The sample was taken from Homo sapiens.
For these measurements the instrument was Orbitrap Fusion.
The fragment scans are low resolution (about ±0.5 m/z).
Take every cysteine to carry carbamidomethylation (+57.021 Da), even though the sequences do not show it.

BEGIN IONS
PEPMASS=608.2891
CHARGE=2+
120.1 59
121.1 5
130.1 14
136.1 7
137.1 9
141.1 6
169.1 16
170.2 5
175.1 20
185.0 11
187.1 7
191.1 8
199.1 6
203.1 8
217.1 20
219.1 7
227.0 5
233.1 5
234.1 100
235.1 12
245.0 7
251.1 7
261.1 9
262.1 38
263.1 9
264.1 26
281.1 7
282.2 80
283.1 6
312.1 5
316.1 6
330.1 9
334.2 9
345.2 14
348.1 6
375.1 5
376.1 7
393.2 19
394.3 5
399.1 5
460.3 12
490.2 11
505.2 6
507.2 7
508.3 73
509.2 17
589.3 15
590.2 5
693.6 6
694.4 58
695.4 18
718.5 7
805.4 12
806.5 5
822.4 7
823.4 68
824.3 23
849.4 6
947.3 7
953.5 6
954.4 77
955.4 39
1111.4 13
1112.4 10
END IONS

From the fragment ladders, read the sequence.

The 2+ precursor ion, m/z 608.2891, has neutral mass 1214.564 Da.

Starting from water plus a proton (19.018), the y series reads from the C-terminus:
y? 185.0: +166.0 = a stretch that the mass alone does not identify
y? 282.2: +97.2 = P
y? 508.3: +226.1 = a gap that could be E + P, or L/I + L/I
y? 694.4: +186.1 = a gap that could be W, or A + D, or E + G, or S + V
y? 823.4: +129.0 = E
y? 954.4: +131.0 = M
Gap from the last y ion to MH+: 261.2 = a gap that could be C(+57.02) + T, or F + N, or M(+15.99) + N

b-ion ladder, read starting at the N-terminus, from a single proton (1.007):
b2 262.1: +261.1 = a gap that could be C(+57.02) + T, or F + N, or M(+15.99) + N
b3 393.2: +131.1 = M
b? 805.4: +412.2 = a stretch that the mass alone does not identify
From the last b ion up to MH+ less water: 392.2 = a stretch that the mass alone does not identify

The complement of y 508.3 lies 97.1 from b 805.4: P
The complement of y 282.2 lies 129.0 from b 805.4: E

That gives [261.1]ME[186.1]PEP[166.0]; these steps do not settle the rest.

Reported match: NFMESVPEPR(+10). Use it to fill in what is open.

NF accounts for the 261.1 gap (calc. 261.111).
SV accounts for the 186.1 gap (calc. 186.100).
R(+10) accounts for the 166.0 gap (calc. 166.109).
The whole peptide comes to 1214.563 Da, against 1214.564 measured.

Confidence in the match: 0.99
Peak identities:
y1	185.0
y2	282.2
y4	508.3
y6	694.4
y7	823.4
y8	954.4
b2	262.1
b3	393.2
b7	805.4
y2-H2O	264.1
y4-H2O	490.2
y5-H2O	589.3
b2-NH3	245.0
b3-H2O	375.1
b3-NH3	376.1
b4-NH3	505.2
a2	234.1
Imm-F	120.1
b3 13C	394.3
y4 13C	509.2
y6 13C	695.4
y7 13C	824.3
y8 13C	955.4